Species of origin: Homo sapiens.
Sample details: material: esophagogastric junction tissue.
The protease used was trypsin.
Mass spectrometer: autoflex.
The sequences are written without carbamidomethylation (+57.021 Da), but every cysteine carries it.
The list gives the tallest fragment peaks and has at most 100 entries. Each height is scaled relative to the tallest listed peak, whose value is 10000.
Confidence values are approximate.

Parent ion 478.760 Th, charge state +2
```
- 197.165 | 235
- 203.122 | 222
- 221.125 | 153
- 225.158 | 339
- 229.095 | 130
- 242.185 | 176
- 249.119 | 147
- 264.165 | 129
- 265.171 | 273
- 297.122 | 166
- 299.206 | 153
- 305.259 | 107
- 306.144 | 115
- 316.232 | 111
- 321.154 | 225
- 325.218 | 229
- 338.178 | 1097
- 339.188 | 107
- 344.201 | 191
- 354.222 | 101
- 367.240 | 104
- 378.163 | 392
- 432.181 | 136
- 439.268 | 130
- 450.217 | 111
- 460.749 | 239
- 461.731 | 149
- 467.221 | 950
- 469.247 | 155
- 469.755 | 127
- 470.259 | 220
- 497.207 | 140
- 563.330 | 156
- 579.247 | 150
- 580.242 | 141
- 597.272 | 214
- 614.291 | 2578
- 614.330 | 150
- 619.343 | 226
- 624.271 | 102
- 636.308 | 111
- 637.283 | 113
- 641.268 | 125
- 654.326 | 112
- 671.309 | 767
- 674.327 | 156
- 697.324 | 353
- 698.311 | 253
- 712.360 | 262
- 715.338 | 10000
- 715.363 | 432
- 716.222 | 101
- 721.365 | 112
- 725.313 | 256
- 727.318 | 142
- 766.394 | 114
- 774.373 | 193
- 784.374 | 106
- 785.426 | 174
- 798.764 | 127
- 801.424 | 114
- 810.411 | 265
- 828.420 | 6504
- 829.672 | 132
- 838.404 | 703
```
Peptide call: KLTFEYR (near certain, 99%)
Mods: none | Theoretical neutral mass: 955.5127 Da | Bond coverage: 5 of 6 | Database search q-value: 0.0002 | Source protein: Serine/threonine-protein phosphatase 2A activator (PTPA, Q15257) | Location: 63-69 | Protein's organism: Homo sapiens | Order taken from the database: Y6-R7
Fragment annotation:
225.158,b2-17
242.185,b2
321.154,y2-17
325.218,b3-18
338.178,y2
378.163,int TFE
467.221,y3
469.755,precursor-18^2+
614.291,y4
619.343,b5
697.324,y5-18
698.311,y5-17
715.338,y5
810.411,y6-18
828.420,y6